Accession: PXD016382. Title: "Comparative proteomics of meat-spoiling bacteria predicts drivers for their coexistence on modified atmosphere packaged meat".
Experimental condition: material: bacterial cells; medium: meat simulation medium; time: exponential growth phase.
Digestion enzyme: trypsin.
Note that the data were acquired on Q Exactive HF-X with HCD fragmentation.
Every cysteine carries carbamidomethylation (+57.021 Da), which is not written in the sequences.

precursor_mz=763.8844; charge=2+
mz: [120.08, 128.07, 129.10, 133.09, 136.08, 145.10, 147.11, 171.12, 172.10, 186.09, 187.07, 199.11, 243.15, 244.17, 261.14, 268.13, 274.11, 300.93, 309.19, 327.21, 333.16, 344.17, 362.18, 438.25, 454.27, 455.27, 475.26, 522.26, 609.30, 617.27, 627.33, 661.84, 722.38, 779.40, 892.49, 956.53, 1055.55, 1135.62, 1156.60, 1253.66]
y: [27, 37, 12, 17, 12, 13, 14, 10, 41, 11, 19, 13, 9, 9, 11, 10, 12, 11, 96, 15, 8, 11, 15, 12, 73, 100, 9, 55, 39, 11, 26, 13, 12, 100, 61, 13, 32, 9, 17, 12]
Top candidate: ADSPTYLGLSPDYK
ID confidence: very high, 99%
Elemental formula: C69H103N15O24
Error: +15.8 ppm
Backbone bonds with an ion: 10 of 13
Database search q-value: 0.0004
Interpreted peaks:
m/z 147.11: y1
m/z 522.26: y4
m/z 609.30: y5
m/z 722.38: y6
m/z 779.40: y7
m/z 892.49: y8
m/z 1055.55: y9
m/z 1156.60: y10
m/z 1253.66: y11
m/z 627.33: y11++
m/z 187.07: b2
m/z 274.11: b3
m/z 129.10: y1-H2O
m/z 661.84: y12-H2O++
m/z 617.27: b6-H2O
m/z 171.12: int(LG)
m/z 199.11: int(PT)
m/z 344.17: int(PTY-H2O)
m/z 362.18: int(PTY)
m/z 475.26: int(PTYL)
m/z 136.08: imm Y